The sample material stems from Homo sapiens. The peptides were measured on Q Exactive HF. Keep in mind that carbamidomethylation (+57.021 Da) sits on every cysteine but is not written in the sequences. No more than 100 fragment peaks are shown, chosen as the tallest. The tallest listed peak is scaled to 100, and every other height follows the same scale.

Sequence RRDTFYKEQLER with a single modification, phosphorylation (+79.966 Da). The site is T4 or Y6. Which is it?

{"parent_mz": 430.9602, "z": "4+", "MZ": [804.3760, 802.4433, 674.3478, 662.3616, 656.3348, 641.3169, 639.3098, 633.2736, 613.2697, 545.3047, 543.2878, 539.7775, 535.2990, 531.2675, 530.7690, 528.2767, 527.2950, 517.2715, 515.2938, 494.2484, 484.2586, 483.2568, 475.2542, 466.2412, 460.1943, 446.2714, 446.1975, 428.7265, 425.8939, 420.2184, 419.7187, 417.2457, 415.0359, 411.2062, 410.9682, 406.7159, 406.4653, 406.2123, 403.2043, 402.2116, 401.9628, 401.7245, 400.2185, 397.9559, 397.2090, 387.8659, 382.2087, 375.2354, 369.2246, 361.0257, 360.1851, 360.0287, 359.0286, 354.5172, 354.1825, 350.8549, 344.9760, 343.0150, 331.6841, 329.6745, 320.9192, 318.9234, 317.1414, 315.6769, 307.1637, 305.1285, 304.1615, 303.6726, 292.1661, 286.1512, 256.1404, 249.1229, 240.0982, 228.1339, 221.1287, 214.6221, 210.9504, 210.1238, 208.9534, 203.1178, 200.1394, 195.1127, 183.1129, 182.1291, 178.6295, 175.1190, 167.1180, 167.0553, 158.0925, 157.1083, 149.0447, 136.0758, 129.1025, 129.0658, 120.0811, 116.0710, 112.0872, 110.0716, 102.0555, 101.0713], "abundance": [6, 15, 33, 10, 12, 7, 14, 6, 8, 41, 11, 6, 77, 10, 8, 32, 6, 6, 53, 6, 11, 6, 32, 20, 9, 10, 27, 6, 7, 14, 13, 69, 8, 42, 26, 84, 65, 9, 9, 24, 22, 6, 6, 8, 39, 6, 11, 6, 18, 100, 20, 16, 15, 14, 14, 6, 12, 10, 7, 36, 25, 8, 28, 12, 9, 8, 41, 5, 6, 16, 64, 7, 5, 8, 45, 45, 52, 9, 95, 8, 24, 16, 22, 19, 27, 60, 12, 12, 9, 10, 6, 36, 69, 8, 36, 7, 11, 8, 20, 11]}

The peptide is RRDT[Phospho]FYKEQLER, with the modification on T4. With the modification on T4 there is a fit to b4 2+ at 305.1285 and y7 2+ at 483.2568; with it on Y6 there is not.

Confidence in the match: 99%
Peaks accounted for: 175.12 (y1), 304.16 (y2), 417.25 (y3), 545.30 (y4), 674.35 (y5), 802.44 (y6), 401.72 (y6 2+), 483.26 (y7 2+), 157.11 (b2 2+), 214.62 (b3 2+), 305.13 (b4 2+), 460.19 (b6 2+), 158.09 (y1-NH3), 286.15 (y2-H2O), 400.22 (y3-NH3), 527.30 (y4-H2O), 528.28 (y4-NH3), 656.33 (y5-H2O), 411.21 (b3-NH3), 256.14 (b4-H3PO4 2+), 329.67 (b5-H3PO4 2+), 475.25 (b7-H3PO4 2+), 539.78 (b8-H3PO4 2+), 406.47 (parent-H3PO4 4+), 101.07 (Imm-Q), 102.06 (Imm-E), 112.09 (Imm-R-NH3), 120.08 (Imm-F), 136.08 (Imm-Y), 406.72 (parent-H3PO4 4+ 13C)